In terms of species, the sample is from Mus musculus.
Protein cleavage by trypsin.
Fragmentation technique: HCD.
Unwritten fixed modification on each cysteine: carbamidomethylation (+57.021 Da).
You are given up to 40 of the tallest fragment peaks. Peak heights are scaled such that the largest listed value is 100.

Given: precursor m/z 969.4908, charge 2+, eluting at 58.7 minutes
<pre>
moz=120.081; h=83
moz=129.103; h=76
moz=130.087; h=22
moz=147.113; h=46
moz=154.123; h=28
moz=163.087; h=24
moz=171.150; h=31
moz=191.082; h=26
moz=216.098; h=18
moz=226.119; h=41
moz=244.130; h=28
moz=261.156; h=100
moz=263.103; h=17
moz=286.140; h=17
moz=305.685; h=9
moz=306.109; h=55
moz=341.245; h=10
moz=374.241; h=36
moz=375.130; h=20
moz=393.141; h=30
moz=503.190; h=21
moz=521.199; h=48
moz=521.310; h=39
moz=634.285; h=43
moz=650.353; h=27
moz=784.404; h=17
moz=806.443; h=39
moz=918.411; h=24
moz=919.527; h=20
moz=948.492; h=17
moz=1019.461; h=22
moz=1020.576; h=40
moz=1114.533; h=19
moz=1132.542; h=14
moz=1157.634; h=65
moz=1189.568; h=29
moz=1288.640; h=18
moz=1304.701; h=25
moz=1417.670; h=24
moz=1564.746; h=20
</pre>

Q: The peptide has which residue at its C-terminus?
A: Lysine, symbol K.

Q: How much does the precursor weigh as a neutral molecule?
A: The neutral mass is 1936.967 Da, from (m/z − 1.00728) × 2.

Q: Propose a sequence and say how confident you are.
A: [Carbamyl]-FDSQLFHTIGVEFLNK
ID confidence: very likely

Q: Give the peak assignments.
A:
261.156: y2+
120.081: imm F
129.103: y1-H2O+
1157.634: y10+
306.109: b2+
521.199: b4+
147.113: y1+
634.285: b5+
1020.576: y9+
521.310: y4+
806.443: y7+
374.241: y3+
393.141: b3+
1189.568: b10+
244.130: y2-NH3+
650.353: y5+
191.082: b1+
1304.701: y11+
163.087: a1+
1417.670: b12+
918.411: b7+
1019.461: b8+
130.087: y1-NH3+
503.190: b4-H2O+
1564.746: b13+
375.130: b3-H2O+
919.527: y8+
1114.533: b9-H2O+
216.098: int(SQ)
1288.640: b11+
286.140: int(GVE)
1132.542: b9+

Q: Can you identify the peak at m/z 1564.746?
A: The peak at m/z 1564.746 is b13+: the first 13 residues (FDSQLFHTIGVEF), charge 1+.